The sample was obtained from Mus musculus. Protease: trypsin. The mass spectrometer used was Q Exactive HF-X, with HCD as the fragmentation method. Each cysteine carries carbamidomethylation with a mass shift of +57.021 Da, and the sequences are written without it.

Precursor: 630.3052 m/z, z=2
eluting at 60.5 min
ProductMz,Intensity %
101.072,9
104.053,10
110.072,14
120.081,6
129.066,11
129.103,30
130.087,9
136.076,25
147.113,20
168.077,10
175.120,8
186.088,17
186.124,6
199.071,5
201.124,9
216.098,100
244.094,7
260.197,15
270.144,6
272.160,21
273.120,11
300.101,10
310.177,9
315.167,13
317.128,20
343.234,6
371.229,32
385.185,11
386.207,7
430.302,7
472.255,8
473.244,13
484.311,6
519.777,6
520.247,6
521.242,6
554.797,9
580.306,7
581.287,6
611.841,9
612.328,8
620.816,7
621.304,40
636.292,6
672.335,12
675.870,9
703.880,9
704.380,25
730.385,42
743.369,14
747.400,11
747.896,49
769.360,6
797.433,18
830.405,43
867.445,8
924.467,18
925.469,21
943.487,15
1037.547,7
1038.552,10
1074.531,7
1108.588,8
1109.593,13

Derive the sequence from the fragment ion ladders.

The precursor sits at m/z 630.3052 with charge 2+, so the neutral mass is 1258.596 Da.

Reading from the C-terminal end, the y series starts at water plus a proton (19.018):
y1 147.113: +128.095 = K
y2 310.177: +163.064 = Y
y3 473.244: +163.067 = Y
y5 672.335: +199.091 = a gap, perhaps A + Q
y6 743.369: +71.034 = A
y7 830.405: +87.036 = S
y8 943.487: +113.082 = L/I
y9 1074.531: +131.044 = M
Interval from the last y ion to the full peptide (MH+): 185.07 = a gap, perhaps A + N, or G + Q

From the N-terminus, the b series, with one proton (1.007) as its origin:
b2 186.088: +185.081 = a gap, perhaps A + N, or G + Q
b3 317.128: +131.040 = M

Result: (185.081 Da)MLSA(199.091 Da)YYK, incomplete where a mass is shown. L stands for leucine or isoleucine, which have the same mass.

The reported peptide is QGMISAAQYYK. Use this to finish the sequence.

185.081 = QG (calculated 185.080)
199.091 = AQ (calculated 199.096)
The peptide's calculated mass is 1258.602 Da.

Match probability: 0.90
Labelled peaks: 147.113 = y1+; 310.177 = y2+; 473.244 = y3+; 672.335 = y5+; 743.369 = y6+; 830.405 = y7+; 943.487 = y8+; 1074.531 = y9+; 186.088 = b2+; 317.128 = b3+; 129.103 = y1-H2O+; 130.087 = y1-NH3+; 168.077 = b2-H2O+; 300.101 = b3-NH3+; 769.360 = b8-H2O+; 101.072 = a1+; 621.304 = p-H2O++; 272.160 = ISA internal; 104.053 = M immonium; 136.076 = Y immonium